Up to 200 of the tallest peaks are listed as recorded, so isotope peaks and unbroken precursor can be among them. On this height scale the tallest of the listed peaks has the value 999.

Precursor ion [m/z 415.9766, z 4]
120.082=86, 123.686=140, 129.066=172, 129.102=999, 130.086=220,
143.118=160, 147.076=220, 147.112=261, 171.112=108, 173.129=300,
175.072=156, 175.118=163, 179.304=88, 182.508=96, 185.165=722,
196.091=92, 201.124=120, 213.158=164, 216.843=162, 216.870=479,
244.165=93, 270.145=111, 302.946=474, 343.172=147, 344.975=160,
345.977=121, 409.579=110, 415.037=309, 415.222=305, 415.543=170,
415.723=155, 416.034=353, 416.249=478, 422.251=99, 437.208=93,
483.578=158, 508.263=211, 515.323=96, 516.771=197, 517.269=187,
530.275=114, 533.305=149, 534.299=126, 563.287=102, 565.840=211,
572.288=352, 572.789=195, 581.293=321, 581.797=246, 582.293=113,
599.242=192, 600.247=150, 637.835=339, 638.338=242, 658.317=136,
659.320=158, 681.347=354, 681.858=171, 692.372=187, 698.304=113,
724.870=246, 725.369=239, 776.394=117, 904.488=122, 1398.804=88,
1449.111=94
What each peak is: 129.102 y(1)-H2O | 130.086 y(1)-NH3 | 147.112 y(1) | 185.165 a(2) | 213.158 b(2) | 483.578 y(12)+++ | 508.263 y(8)-NH3++ | 516.771 y(8)++ | 517.269 y(8)++ M+1 | 572.288 y(9)-H2O++ | 572.789 y(9)-H2O++ M+1 | 581.293 y(9)++ | 581.797 y(9)++ M+1 | 637.835 y(10)++ | 638.338 y(10)++ M+1 | 658.317 y(5)-NH3 | 681.347 y(11)++ | 724.870 y(12)++ | 725.369 y(12)++ M+1 | 776.394 y(6) | 904.488 y(7)
Peptide call: VISSIEQKTERNEK
Chance of being right: 0.99
Formula: C69H121N21O26; Calculated mass: 1659.8792 Da; Precursor mass error: -1.1 ppm; Share of listed intensity explained: 44%; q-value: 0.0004; Source protein: 14-3-3 protein beta/alpha (YWHAB, P31946); Protein positions: 63-76; Organism: Homo sapiens; Residues the ladder does not order: V1-I2, T9-E13

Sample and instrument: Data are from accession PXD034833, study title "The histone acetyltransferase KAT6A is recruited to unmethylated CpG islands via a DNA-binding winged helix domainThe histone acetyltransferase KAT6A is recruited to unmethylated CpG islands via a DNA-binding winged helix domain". The sample was taken from Homo sapiens. Enzyme used for proteolysis: trypsin. Instrument and fragmentation method: Q Exactive HF, HCD.